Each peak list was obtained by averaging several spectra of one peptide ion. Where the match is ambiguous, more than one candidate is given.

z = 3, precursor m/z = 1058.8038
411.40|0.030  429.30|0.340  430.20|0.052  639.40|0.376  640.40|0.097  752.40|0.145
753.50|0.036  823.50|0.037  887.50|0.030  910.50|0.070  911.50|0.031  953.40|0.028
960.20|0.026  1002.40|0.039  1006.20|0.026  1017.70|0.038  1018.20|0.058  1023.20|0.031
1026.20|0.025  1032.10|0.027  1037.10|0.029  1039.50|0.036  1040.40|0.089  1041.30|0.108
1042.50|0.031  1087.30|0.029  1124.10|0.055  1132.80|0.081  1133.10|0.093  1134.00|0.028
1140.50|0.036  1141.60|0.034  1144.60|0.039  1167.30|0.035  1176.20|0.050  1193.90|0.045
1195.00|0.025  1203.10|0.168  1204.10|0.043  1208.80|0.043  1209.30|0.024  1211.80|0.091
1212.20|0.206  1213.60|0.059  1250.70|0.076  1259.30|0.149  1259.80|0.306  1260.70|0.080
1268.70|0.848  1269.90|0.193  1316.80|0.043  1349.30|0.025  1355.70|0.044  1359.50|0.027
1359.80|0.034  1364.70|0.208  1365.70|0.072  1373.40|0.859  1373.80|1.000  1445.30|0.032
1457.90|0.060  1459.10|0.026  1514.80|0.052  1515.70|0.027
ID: AEVTEEVEDGKEEDDDDETESALPIPANK, probability 99%
Theoretical neutral mass: 3173.3896 Da | From protein: STE20-like serine/threonine-protein kinase (Slk, O08815) | Protein positions: 309-337 | Order not fixed by the main ion series: A1-V7, G10-E18, P24-I25, P26-A27
Peak assignments: 429.30 -> y4; 430.20 -> y4 13C; 639.40 -> y6; 640.40 -> y6 13C; 752.40 -> y7; 753.50 -> y7 13C; 823.50 -> y8; 887.50 -> b8; 910.50 -> y9; 911.50 -> y9 13C; 1002.40 -> b9; 1018.20 -> b18(2+); 1039.50 -> y10; 1041.30 -> b10-18; 1042.50 -> b10-18 13C; 1087.30 -> y20(2+); 1133.10 -> b20(2+); 1140.50 -> y11; 1144.60 -> y21(2+); 1203.10 -> b22-18(2+); 1209.30 -> y22(2+); 1212.20 -> b22(2+); 1259.80 -> b23-18(2+); 1268.70 -> b23(2+); 1364.70 -> b25-18(2+); 1373.80 -> b25(2+); 1457.90 -> b27(2+); 1514.80 -> b28(2+)

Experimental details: Sample source (organism): Rattus norvegicus. The peptide ions were fragmented by CID. Fragment tolerance: 0.5 m/z.